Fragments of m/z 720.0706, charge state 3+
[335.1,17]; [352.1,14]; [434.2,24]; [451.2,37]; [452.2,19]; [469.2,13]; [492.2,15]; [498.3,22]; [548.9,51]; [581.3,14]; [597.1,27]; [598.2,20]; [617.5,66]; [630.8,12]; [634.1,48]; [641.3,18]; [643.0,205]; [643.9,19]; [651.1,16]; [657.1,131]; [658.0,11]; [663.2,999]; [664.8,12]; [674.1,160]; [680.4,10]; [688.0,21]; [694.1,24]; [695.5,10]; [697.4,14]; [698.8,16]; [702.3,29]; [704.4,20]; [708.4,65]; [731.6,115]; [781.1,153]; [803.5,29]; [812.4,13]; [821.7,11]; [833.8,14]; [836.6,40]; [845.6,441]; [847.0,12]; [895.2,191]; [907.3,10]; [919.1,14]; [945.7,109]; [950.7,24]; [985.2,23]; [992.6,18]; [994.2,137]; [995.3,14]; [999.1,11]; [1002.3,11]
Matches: {"GNPTVEVDLHTAK[TMTpro]GLFR": "99%"}
Mods: a TMTpro tag on K13
Chemical formula: C90[13C]7H157N25[15N]2O28
Theoretical neutral mass: 2157.1867 Da
Matched intensity: 76%
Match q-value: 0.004
Species: Rattus norvegicus
Ion assignments: y15 3+ = 663.2; y12 2+ = 845.6; y13 2+ = 895.2; y9 2+ = 674.1; y11 2+ = 781.1; y15 2+ = 994.2; y15-H2O 3+ = 657.1; y10 2+ = 731.6; y14 2+ = 945.7; y8 2+ = 617.5; y7 2+ = 548.9; y12-H2O 2+ = 836.6; b5-H2O = 451.2; y13 3+ = 597.1; y15-H2O 2+ = 985.2; y6 2+ = 498.3

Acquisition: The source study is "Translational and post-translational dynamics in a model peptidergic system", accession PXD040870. The sample analysed here came from Rattus norvegicus. Sample details: strain: Sprague Dawley; material: supraoptic nucleus (neuronal cell bodies); group: treatments mixed within TMT plex: control and 48 h water deprivation; fraction: 12. The protease here was trypsin. The measurements used Orbitrap Fusion Lumos as the mass spectrometer and CID for fragmentation. Fragments were measured at unit resolution, so match them within 0.5 m/z.